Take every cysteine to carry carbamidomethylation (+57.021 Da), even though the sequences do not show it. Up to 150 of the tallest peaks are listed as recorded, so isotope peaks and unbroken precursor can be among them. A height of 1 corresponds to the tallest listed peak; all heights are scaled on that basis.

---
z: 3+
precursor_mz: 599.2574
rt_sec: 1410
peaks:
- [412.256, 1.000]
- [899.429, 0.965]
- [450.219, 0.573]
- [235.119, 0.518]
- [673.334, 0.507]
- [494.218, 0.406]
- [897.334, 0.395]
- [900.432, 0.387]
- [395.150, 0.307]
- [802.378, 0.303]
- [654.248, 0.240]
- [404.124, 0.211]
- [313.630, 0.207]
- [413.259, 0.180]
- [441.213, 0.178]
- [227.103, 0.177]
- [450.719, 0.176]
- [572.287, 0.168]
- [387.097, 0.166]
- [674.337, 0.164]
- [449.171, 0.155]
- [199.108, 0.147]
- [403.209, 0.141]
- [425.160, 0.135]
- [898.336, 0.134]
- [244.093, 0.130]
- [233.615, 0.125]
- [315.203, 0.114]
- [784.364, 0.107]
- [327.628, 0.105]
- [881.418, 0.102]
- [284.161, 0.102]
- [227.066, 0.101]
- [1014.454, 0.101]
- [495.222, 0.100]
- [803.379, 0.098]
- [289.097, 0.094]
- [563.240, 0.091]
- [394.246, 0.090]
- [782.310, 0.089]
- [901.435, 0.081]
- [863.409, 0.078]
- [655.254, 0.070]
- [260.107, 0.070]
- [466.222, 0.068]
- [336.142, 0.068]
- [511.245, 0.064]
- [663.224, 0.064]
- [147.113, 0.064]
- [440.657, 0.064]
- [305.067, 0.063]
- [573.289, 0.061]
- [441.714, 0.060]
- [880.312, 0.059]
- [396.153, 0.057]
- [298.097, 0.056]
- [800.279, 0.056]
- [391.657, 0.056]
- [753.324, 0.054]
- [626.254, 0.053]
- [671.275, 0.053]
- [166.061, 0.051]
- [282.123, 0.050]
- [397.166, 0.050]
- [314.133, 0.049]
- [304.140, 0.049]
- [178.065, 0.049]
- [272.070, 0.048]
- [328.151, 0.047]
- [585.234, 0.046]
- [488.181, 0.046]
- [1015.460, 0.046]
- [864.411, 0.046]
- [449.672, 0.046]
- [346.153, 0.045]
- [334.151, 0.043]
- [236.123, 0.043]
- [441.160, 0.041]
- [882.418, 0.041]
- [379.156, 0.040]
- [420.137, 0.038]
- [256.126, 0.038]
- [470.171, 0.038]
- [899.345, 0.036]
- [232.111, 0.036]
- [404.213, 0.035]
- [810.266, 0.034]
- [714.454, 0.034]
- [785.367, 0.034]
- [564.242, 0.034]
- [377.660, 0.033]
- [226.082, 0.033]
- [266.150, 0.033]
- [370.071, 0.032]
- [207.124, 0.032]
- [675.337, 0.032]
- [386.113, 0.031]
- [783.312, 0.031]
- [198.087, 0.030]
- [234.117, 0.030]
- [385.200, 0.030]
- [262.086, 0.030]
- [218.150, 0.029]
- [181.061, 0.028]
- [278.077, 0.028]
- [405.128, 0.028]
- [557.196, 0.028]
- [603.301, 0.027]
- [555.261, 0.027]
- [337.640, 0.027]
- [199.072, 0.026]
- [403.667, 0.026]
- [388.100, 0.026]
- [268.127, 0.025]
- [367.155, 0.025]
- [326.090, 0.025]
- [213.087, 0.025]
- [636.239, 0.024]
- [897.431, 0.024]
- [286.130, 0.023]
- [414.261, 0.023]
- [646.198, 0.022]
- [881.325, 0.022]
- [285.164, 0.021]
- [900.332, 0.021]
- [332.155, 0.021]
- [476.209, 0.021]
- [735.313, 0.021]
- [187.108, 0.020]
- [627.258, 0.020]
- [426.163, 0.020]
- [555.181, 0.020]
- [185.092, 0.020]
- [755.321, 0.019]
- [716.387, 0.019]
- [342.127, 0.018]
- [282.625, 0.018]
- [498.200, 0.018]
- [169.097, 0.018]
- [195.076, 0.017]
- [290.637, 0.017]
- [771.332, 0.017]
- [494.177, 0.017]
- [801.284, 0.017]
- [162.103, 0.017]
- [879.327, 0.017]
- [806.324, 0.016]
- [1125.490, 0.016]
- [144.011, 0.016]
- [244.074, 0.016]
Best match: PHCVCQDPETCPPAK
Probability: 0.99
Other possibilities: none
Elemental formula: C73H114N22O25S3 | From protein: SPARC-like protein 1 (Sparcl1, P70663) | Precursor neutral mass: 1794.750 Da
Peak identities: y1 (147.113); int PA (169.097); int DP-CO (185.092); int PE-CO (199.108); a2 (207.124); int DP (213.087); y2 (218.150); int PE (227.103); int CV-CO (232.111); b2 (235.119); b2 iso1 (236.123); int TC-H2O (244.074); int QD (244.093); int CV (260.107); int TC (262.086); int PPA (266.150); int CQ (289.097); int HC (298.097); y3 (315.203); b5^2 (327.628); int PET (328.151); a3 (367.155); b6^2 (391.657); y4-H2O (394.246); b3 (395.150); b3 iso1 (396.153); int HCV (397.166); int CQD (404.124); int CQD iso1 (405.128); y4 (412.256); y4 iso1 (413.259); y4 iso2 (414.261); int CVC (420.137); b7-NH3^2 (440.657); b7-NH3^2 iso1 (441.160); y8-H2O^2 (441.213); y8-H2O^2 iso1 (441.714); b7^2 (449.171); b7^2 iso1 (449.672); y8^2 (450.219); y8^2 iso1 (450.719); a4 (466.222); b4-H2O (476.209); int PETC (488.181); b4 (494.218); b4 iso1 (495.222); y5-NH3 (555.261); int HCVC (557.196); y5 (572.287); y5 iso1 (573.289); int PETCP (585.234); a5 (626.254); a5 iso1 (627.258); b5-H2O (636.239); b5 (654.248); b5 iso1 (655.254); y6 (673.334); y6 iso1 (674.337); y6 iso2 (675.337); b6 (782.310); b6 iso1 (783.312); y7-H2O (784.364); y7-H2O iso1 (785.367); y7 (802.378); y7 iso1 (803.379); b7-H2O (879.327); b7-NH3 (880.312); y8-H2O (881.418); y8-H2O iso1 (882.418); b7 (897.334); b7 iso1 (898.336); b7 iso2 (899.345); y8 (899.429); y8 iso1 (900.432); y8 iso2 (901.435); y9 (1014.454); y9 iso1 (1015.460); y10-NH3 (1125.490)

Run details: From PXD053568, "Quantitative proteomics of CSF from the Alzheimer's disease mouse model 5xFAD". The sample material stems from Mus musculus. 5 µL CSF digested with LysC/trypsin in ammonium bicarbonate with deoxycholate, reduced and alkylated, STAGE-tip C18 desalting; EASY-nLC 1000, 120 min gradient, Q Exactive HF, DDA and DIA; label-free quantification. The sample: material: cerebrospinal fluid. Protease: trypsin. Fragmentation: HCD; instrument: Q Exactive HF.